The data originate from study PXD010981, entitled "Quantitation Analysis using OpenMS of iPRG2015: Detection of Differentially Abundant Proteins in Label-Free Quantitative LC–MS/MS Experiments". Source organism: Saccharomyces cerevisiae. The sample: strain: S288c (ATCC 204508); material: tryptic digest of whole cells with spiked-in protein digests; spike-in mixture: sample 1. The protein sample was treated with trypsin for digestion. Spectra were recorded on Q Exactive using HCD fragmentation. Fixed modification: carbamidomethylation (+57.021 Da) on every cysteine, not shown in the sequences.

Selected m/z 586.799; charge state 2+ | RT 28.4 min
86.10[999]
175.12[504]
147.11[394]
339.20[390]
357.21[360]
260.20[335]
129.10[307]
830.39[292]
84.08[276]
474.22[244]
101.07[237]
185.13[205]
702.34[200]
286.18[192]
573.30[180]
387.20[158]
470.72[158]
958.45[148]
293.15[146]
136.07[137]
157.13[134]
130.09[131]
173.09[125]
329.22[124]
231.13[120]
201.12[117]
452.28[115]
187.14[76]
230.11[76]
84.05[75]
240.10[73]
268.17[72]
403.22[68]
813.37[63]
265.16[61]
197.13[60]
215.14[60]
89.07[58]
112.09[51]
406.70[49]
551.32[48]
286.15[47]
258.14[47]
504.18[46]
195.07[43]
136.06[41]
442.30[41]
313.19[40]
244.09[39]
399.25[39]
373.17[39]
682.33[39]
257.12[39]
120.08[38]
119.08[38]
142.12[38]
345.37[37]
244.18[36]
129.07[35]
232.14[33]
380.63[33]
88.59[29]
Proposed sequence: ITQQEVSPDR
Conf.: 99%
Runners-up: none
Modified residues: none | Formula: C48H81N15O19 | Calculated monoisotopic mass: 1171.5833 Da | Share of listed intensity explained: 43% | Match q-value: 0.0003 | Source protein: Flavin carrier protein 1 (FLC1, Q08967) | Species: Saccharomyces cerevisiae | Observed mass: 1171.583 Da | Order taken from the database: I1-T2, P8-D9
Interpreted peaks: 84.05: immonium E-H2O; 86.10: immonium L/I; 101.07: immonium Q; 112.09: immonium R-NH3; 175.12: y1; 187.14: a2; 197.13: b2-H2O; 215.14: b2; 387.20: y3; 406.70: y7-H2O++; 470.72: y8-H2O++; 474.22: y4; 573.30: y5; 682.33: b6-NH3; 702.34: y6; 813.37: y7-NH3; 830.39: y7; 958.45: y8